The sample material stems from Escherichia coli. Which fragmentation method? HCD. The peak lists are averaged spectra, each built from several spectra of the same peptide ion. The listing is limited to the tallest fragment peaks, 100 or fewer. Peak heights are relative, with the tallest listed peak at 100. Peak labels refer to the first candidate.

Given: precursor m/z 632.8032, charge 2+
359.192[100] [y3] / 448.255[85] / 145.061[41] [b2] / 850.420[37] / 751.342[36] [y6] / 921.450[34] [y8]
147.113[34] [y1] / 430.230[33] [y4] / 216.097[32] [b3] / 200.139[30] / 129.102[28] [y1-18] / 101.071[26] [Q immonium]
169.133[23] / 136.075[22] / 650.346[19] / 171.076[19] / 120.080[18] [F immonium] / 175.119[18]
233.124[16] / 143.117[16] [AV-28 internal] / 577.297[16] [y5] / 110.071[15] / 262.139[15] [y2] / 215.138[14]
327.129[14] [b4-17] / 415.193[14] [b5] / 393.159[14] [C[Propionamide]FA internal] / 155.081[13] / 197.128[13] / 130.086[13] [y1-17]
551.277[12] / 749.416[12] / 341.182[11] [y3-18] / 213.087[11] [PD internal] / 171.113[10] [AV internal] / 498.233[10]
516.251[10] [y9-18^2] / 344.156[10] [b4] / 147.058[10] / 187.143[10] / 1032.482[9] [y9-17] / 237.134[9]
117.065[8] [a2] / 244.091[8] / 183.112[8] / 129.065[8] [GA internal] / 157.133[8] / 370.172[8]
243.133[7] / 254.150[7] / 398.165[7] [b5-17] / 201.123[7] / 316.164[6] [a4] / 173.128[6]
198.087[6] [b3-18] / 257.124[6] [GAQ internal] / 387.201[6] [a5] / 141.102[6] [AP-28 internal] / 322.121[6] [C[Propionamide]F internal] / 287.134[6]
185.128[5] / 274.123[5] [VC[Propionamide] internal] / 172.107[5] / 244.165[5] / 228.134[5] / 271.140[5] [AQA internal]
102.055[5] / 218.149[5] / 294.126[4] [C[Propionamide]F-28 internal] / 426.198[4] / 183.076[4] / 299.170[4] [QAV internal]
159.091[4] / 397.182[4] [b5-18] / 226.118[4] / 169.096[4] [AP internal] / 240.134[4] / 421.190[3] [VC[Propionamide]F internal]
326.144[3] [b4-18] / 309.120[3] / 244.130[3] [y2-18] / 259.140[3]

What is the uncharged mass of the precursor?
The m/z less the proton mass (1.00728), all multiplied by 2, is 1263.592 Da.

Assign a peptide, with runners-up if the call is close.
{"SGAQAVC[Propionamide]FAPDK": "99%"}

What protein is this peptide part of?
Glyoxalase ElbB (elbB, P0ABU5), residues 32 to 43.

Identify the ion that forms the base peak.
The peak at m/z 359.192 is the ion y3, which here means the last 3 residues (PDK), charge 1+.

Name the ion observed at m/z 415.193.
The ion b5 accounts for m/z 415.193: the first 5 residues (SGAQA), charge 1+.